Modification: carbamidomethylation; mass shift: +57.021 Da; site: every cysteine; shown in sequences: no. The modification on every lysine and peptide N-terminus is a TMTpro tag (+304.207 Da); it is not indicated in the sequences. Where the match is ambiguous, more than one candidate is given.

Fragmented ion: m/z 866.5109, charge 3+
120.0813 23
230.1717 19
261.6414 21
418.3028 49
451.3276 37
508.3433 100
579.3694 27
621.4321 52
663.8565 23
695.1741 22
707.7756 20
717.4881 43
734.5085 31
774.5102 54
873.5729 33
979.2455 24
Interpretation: ITVVGVGQVGM[Oxidation]ACAISILGK (90%)
Elemental formula: C102[13C]14H203N25[15N]4O32S2; Precursor error: +6.4 ppm; Matched intensity: 69%; Cleavages seen: 8 of 19; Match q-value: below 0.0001; Protein: L-lactate dehydrogenase B chain (Ldhb, P16125); Position in protein: 24-43; Organism: Mus musculus; Measured neutral mass: 2596.511 Da
Identified fragments:
| m/z | ion |
|---|---|
| 451.3276 | y1 |
| 508.3433 | y2 |
| 621.4321 | y3 |
| 734.5085 | y4 |
| 418.3028 | b1 |
| 717.4881 | b4 |
| 774.5102 | b5 |
| 873.5729 | b6 |

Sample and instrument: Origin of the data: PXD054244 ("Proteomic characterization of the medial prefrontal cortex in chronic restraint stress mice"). The sample under study is from Mus musculus. Experimental condition: material: medial prefrontal cortex. Digestion: trypsin. Mass spectrometer: Orbitrap Fusion Lumos.